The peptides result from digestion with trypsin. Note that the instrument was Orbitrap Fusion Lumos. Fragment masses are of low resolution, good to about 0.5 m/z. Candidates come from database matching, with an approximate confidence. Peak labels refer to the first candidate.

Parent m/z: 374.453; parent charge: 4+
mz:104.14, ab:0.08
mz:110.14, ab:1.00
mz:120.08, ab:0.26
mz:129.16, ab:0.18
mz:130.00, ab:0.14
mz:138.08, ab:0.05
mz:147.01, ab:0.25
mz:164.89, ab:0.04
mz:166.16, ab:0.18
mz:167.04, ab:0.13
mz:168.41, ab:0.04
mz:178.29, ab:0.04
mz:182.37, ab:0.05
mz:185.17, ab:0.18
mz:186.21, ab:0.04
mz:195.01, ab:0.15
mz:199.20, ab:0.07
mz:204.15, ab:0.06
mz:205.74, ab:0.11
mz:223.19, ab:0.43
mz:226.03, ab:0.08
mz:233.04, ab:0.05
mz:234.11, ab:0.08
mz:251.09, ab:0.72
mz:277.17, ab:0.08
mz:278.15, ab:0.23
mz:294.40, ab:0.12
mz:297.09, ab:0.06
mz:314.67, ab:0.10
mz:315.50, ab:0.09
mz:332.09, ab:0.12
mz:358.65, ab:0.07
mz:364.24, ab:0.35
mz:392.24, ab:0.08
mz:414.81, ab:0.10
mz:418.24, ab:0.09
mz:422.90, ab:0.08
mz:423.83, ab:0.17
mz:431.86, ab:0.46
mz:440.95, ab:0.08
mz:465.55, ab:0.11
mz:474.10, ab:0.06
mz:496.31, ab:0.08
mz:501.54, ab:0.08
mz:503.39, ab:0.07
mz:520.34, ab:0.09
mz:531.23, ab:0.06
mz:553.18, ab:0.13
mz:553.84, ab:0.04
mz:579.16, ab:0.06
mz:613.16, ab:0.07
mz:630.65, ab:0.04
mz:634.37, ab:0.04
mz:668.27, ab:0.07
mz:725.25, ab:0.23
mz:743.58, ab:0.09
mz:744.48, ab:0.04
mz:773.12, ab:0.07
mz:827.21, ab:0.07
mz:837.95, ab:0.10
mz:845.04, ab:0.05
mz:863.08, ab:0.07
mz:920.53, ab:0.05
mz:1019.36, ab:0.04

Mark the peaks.
147.01 [y1 +K] | 278.15 [y2 +M] | 553.18 [y4 +FQ] | 277.17 [y4^2] | 668.27 [y5 +D] | 725.25 [y6 +G] | 431.86 [y7^2 +H] | 423.83 [y11^3] | 364.24 [b3 +LLH] | 199.20 [a2] | 110.14 [immonium H] | 120.08 [immonium F]

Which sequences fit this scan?
LLHIVGHGDFQMK
Estimated probability: 0.99

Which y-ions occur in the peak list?
y1, y2, y4, y5, y6, y7 and y11.

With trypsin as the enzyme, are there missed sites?
No missed cleavages.

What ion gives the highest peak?
For m/z 110.14, the assignment is immonium H: the immonium ion of histidine.